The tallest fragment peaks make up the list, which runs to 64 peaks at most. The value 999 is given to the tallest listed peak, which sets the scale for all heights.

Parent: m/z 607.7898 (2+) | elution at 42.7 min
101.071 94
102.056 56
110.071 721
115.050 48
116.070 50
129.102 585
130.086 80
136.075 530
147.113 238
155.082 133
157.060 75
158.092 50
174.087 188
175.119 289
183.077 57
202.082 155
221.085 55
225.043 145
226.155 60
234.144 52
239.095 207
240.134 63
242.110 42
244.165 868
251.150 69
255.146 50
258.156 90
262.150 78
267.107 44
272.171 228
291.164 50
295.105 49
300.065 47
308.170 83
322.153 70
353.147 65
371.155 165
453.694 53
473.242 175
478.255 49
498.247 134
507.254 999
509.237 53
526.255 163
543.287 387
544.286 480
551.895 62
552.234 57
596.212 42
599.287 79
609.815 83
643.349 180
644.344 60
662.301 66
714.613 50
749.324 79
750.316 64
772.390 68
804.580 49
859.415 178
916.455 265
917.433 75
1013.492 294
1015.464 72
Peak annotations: y1 +R 175.119, y2 +P 272.171, y4 +SN 473.242, y5 +A 544.286, y6 +V 643.349, y7 +Q(+0.98) 772.390, y8 +S 859.415, y9 +G 916.455, y10 +P 1013.492, y10^2+ 507.254, b2 +NS 202.082, y1-NH3 158.092, y2-NH3 255.146, y10-H2O^2+ 498.247, a2 174.087, prec-NH3^2+ 599.287, internal PGSQ(+0.98) 371.155
Assignment: NSPGSQ(+0.98)VASNPR - very strong
PTMs: deamidation on Q6
Molecular formula: C48H79N17O20
Calculated mass: 1213.5687 Da
Error: -3.0 ppm
Explained intensity: 39%
Protein match: 5'-3' exoribonuclease 2 (XRN2, Q9H0D6)
Location: 447-458
Organism: Homo sapiens
Order not shown by the fragments: N1-S2, S9-N10

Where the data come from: This sample is of Homo sapiens origin. Experimental condition: strain: primary erythroid progenitor (CFU-E) cells; material: whole cell lysate; clinical group: healthy donor; treatment: unstimulated, growth factor deprived; method: label-free LC-MS/MS, Q Exactive. Digest: trypsin. Fragment ions were generated by HCD.